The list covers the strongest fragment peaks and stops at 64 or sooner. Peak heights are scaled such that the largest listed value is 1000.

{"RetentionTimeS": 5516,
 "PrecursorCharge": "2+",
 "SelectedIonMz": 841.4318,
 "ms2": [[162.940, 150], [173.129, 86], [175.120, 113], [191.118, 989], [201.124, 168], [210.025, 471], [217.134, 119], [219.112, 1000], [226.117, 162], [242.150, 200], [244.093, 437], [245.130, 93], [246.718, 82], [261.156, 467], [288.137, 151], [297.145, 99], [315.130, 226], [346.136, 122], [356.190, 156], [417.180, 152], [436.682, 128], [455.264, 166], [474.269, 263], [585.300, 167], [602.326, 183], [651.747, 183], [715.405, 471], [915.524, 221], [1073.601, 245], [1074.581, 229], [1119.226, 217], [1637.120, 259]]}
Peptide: FAAGDFSATVIQNVNK
ID confidence: 0.90
Monoisotopic mass: 1680.8471 Da
Mass error: +1.1 ppm
Share of listed intensity explained: 65%
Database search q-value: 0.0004
Observed mass: 1680.849 Da
Labelled peaks:
219.112: b2
191.118: a2
715.405: y6
261.156: y2
244.093: internal AGD
474.269: y4
1073.601: y10
315.130: internal AAGD
915.524: y8
242.150: internal IQ
602.326: y5
201.124: internal TV
585.300: y5-NH3
455.264: internal VIQN
173.129: internal TV-CO

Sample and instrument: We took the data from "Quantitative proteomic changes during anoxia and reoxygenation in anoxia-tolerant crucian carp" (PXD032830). The study asks how the proteome of the anoxia-tolerant crucian carp responds to anoxia and reoxygenation. Brain, heart and liver from fish kept in normoxia, five days of anoxia, or five days of anoxia plus one day of reoxygenation (six fish per group) were analysed by label-free proteomics. Sample details: organism: Carassius carassius. The digest was prepared with trypsin. Acquisition was done on Q Exactive.